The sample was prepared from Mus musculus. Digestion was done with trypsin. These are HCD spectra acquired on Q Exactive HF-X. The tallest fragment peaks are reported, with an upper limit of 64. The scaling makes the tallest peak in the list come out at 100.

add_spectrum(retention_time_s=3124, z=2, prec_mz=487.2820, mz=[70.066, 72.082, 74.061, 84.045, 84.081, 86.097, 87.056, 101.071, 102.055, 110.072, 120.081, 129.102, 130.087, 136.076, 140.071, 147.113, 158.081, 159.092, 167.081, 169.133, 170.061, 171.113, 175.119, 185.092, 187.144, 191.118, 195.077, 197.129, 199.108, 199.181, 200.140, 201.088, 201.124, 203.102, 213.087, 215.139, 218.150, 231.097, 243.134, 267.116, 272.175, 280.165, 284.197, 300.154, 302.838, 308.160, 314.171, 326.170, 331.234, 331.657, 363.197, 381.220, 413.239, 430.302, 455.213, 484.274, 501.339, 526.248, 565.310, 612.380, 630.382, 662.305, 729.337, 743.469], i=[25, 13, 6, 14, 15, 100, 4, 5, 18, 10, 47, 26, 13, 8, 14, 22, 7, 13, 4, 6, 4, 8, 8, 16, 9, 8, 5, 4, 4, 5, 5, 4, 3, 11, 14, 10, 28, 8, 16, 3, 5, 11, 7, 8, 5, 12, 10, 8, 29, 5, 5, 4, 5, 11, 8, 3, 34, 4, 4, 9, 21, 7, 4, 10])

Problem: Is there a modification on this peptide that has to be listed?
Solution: No modification to report.

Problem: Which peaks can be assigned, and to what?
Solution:
- 147.113: y1
- 218.150: y2
- 331.234: y3
- 430.302: y4
- 501.339: y5
- 630.382: y6
- 743.469: y7
- 231.097: b2
- 129.102: y1-H2O
- 130.087: y1-NH3
- 200.140: y2-H2O
- 201.124: y2-NH3
- 213.087: b2-H2O
- 326.170: b3-H2O
- 455.213: b4-H2O
- 526.248: b5-H2O
- 102.055: a1
- 203.102: a2
- 171.113: int(AV)
- 187.144: int(TL-CO)
- 197.129: int(TL-H2O)
- 201.088: int(EA)
- 215.139: int(TL)
- 243.134: int(LE)
- 284.197: int(AVL)
- 300.154: int(EAV)
- 314.171: int(LEA)
- 413.239: int(LEAV)
- 72.082: imm(V)
- 74.061: imm(T)
- 84.045: imm(E-H2O)
- 84.081: imm(K-NH3)
- 86.097: imm(L/I)

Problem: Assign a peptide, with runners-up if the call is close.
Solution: ETLEAVLAK - 99%

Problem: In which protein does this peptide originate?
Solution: L-fucose kinase (Fcsk, Q7TMC8), residues 1041 to 1049.

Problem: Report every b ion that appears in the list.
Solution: b2.